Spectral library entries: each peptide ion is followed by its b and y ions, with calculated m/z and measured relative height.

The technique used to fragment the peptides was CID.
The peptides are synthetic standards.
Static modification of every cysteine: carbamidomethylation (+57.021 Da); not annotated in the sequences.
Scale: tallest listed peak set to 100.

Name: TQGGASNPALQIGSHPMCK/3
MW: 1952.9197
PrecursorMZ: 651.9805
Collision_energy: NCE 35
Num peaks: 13
230.114 4 b2
535.237 2 y4
585.792 2 y10++
616.269 2 b7
621.310 1 y11++
669.836 2 y12++
726.858 2 y13++
770.374 7 y14++
805.893 1 y15++
816.349 2 y7
834.403 9 y16++
862.914 100 y17++
929.433 1 y8

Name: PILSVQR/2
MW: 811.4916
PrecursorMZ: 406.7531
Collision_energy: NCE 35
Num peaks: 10
175.119 2 y1
211.144 29 b2
301.685 1 y5++
303.178 3 y2
324.228 10 b3
402.246 3 y3
489.278 27 y4
602.362 100 y5
638.387 1 b6
715.446 7 y6

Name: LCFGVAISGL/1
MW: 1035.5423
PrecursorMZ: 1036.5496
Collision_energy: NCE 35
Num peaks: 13
389.239 2 y4
421.190 2 b3
460.277 8 y5
478.212 2 b4
559.345 3 y6
577.280 17 b5
616.366 4 y7
648.317 55 b6
761.401 100 b7
763.435 22 y8
848.433 33 b8
905.455 37 b9
923.466 4 y9

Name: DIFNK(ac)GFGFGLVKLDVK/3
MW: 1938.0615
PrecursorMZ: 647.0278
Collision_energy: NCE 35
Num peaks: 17
229.118 5 b2
246.181 9 y2
376.187 2 b3
436.284 1 y8++
490.230 2 b4
538.329 3 y10++
602.387 1 y5
611.863 4 y11++
619.814 1 b11++
640.374 23 y12++
660.335 6 b5
725.427 13 y13++
733.396 7 b13++
782.448 30 y14++
847.451 21 b15++
855.983 100 y15++
1337.689 1 b12

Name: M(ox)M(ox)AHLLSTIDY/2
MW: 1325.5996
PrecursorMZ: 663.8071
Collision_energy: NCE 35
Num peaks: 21
295.078 2 b2
297.108 25 y2
365.175 1 b6++
410.192 5 y3
459.215 8 b8++
503.174 2 b4
511.240 4 y4
515.757 8 b9++
516.772 5 y9++
573.270 100 b10++
598.272 14 y5
616.258 4 b5
711.356 2 y6
729.342 34 b6
816.374 13 b7
824.440 1 y7
917.422 15 b8
961.499 1 y8
1030.506 44 b9
1032.536 4 y9
1145.533 7 b10